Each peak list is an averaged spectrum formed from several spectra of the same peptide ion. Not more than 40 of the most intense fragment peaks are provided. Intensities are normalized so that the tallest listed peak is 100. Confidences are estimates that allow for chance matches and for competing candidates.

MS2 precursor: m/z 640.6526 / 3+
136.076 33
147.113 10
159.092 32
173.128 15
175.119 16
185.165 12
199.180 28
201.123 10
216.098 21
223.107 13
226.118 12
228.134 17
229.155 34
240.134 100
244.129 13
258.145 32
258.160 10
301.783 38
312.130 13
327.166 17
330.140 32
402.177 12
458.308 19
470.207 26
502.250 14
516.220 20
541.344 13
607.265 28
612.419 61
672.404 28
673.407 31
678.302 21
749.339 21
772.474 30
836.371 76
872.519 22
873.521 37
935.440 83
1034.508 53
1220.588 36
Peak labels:
147.113  y1+ +K
470.207  y3+ +C(cam)Y
607.265  y4+ +H
678.302  y5+ +A
749.339  y6+ +A
836.371  y7+ +S
935.440  y8+ +V
1034.508  y9+ +V
1220.588  y10+ +W
258.145  b3+ +GSL
240.134  b3-H2O+
173.128  int SL-CO
201.123  int SL
216.098  int SQ
228.134  int IN
312.130  int NSQ-H2O
330.140  int NSQ
402.177  int SQW
516.220  int NSQW
136.076  imm. Y
159.092  imm. W
Shortlist: {"GSLINSQWVVSAAHC(cam)YK": "99%"}
Modifications: carbamidomethylation on C15; Molecular formula: C85H130N24O25S; Calculated mass: 1918.9360 Da; Intensity explained: 61%; Bonds covered: 10 of 16; Order taken from the database: G1-L3, I4-Q7, C15-Y16

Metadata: Sample organism: Escherichia coli. The fragmentation method was HCD.